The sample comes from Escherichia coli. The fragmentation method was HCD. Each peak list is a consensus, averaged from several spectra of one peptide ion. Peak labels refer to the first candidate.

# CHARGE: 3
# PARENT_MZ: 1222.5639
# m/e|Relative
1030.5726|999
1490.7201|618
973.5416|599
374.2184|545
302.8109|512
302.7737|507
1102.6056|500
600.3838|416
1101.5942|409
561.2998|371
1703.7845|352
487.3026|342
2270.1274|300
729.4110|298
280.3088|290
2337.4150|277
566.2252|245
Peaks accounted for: 374.22 (y3); 487.30 (y4); 600.38 (y5); 729.41 (y6); 973.54 (y8); 1030.57 (y9); 1101.59 (y10); 1490.72 (y13); 1703.78 (y15); 561.30 (b6); 1102.61 (y10 13C)
Candidate: GAGIYVLDNSGSQNTDSPDANVC(cam)NDAGPFELLQAR
ID confidence: 0.90
Alternative assignments: n/a
Calculated mass: 3664.6700 Da; Backbone bonds with an ion: 10 of 34; Protein's organism: Escherichia coli